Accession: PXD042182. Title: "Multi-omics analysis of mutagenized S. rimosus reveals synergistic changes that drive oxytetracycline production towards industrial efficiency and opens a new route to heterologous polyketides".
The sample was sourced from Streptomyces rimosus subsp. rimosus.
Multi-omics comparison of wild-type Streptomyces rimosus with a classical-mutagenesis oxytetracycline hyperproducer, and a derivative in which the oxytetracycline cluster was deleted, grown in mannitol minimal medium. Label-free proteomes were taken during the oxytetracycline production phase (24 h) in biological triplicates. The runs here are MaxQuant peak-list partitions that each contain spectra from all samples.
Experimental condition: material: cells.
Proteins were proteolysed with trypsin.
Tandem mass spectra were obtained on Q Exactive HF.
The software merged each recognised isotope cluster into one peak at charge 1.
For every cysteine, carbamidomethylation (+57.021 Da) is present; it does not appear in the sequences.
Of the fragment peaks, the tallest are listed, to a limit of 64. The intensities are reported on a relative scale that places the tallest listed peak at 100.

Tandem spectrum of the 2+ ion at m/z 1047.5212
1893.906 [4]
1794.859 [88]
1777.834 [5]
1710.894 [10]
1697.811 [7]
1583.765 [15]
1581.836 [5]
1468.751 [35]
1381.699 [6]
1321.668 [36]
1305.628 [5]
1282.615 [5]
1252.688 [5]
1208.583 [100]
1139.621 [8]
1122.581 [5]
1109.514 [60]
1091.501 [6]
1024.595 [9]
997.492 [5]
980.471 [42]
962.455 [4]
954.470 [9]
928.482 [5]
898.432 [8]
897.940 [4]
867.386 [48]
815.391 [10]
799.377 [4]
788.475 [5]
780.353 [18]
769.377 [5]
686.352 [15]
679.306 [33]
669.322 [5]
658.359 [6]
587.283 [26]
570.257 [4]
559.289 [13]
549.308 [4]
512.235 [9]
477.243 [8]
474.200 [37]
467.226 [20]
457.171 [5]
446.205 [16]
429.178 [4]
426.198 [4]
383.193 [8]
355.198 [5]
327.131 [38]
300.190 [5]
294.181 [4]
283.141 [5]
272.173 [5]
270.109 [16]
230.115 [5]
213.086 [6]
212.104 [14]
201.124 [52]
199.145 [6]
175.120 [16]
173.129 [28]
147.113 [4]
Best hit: TVVPNDFIVELSTPDYER
Confidence in the match: 0.99
Runners-up: -
Modified residues: none
Calculated monoisotopic mass: 2093.0317 Da
Backbone bonds with an ion: 13 of 17
Protein match: FHA domain-containing protein FhaA (fhaA, A0ABY3Z3S0)
Species: Streptomyces rimosus
Precursor neutral mass: 2093.028 Da
Stretches of unproven order: T1-V2, D6-F7, P14-D15, Y16-E17
Assignments: 175.120 = y1+; 467.226 = y3+; 679.306 = y5+; 780.353 = y6+; 867.386 = y7+; 980.471 = y8+; 1109.514 = y9+; 1208.583 = y10+; 1321.668 = y11+; 1583.765 = y13+; 1697.811 = y14+; 1794.859 = y15+; 897.940 = y15++; 201.124 = b2+; 300.190 = b3+; 962.455 = y8-H2O+; 1091.501 = y9-H2O+; 1777.834 = y15-NH3+; 173.129 = a2+; 199.145 = internal VV; 212.104 = internal PN; 213.086 = internal PD; 327.131 = internal PND; 426.198 = internal VPND; 474.200 = internal PNDF; 587.283 = internal PNDFI; 686.352 = internal PNDFIV